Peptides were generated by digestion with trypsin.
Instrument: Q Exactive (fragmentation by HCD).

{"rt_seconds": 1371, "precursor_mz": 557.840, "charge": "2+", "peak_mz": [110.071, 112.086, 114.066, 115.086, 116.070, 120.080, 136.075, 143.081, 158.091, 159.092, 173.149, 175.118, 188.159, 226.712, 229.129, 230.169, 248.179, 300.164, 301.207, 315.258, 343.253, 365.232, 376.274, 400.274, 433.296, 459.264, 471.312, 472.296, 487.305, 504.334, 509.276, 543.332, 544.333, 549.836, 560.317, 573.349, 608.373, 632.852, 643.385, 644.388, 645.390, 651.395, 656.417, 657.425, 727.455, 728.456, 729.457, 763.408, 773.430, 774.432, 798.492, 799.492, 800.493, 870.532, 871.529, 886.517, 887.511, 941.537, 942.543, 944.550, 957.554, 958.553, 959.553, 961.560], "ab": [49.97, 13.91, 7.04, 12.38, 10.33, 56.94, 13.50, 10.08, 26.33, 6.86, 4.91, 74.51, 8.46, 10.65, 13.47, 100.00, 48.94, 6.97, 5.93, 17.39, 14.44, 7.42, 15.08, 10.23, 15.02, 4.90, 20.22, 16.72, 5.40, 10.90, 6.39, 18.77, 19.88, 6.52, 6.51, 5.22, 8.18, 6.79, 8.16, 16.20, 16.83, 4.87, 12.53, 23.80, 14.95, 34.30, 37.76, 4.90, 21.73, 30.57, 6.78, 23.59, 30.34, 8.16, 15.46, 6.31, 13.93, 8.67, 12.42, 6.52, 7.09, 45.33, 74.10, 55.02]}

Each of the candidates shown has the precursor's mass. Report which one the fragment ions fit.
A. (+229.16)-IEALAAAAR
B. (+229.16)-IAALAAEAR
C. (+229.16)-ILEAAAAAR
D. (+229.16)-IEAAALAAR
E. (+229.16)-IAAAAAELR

The answer is A, (+229.16)-IEALAAAAR. The b and y ions that match come to 9 for A, 2 for B, 6 for C, 6 for D and 2 for E.

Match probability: 99%
Peak assignments: 112.086: imm R-NH3; 158.091: y1-NH3; 159.092: y1-NH3 iso1; 175.118: y1; 229.129: y2-NH3; 230.169: intact tag; 300.164: y3-NH3; 315.258: a1; 343.253: b1; 459.264: y5; 472.296: b2; 543.332: b3; 643.385: y7; 656.417: b4; 727.455: b5; 798.492: b6